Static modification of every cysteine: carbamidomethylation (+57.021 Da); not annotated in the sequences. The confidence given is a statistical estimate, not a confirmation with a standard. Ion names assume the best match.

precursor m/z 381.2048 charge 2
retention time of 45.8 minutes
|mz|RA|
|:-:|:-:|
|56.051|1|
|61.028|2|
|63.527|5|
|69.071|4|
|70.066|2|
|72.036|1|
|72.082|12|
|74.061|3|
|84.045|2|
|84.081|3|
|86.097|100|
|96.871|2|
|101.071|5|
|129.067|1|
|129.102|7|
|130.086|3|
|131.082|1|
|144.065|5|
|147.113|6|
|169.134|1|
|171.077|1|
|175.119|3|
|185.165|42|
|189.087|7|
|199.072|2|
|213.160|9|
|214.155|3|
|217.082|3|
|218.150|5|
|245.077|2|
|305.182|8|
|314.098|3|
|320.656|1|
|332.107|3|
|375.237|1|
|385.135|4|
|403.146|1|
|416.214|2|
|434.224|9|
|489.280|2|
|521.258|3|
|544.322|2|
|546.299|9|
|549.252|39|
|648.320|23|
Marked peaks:
m/z 72.082: V immonium
m/z 84.045: E-H2O immonium
m/z 84.081: K-NH3 immonium
m/z 86.097: L/I immonium
m/z 129.102: y1-H2O+
m/z 130.086: y1-NH3+
m/z 147.113: y1+
m/z 185.165: a2+
m/z 189.087: int ES-CO
m/z 199.072: int ES-H2O
m/z 213.160: b2+
m/z 217.082: int ES
m/z 218.150: y2+
m/z 245.077: int DE
m/z 305.182: y3+
m/z 314.098: int DES-H2O
m/z 332.107: int DES
m/z 403.146: int DESA
m/z 416.214: y4-H2O+
m/z 434.224: y4+
m/z 549.252: y5+
m/z 648.320: y6+
Peptide call: IVDESAK
Posterior probability: 0.99
Elemental formula: C32H56N8O13 | Theoretical neutral mass: 760.3967 Da | Mass error: -2.1 ppm | Intensity explained: 82% | Precursor neutral mass: 760.395 Da | Stretches of unproven order: none

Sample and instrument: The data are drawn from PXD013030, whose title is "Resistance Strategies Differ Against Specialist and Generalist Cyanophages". Proteolysis was carried out with trypsin. Fragment spectra were generated by HCD and measured on Q Exactive.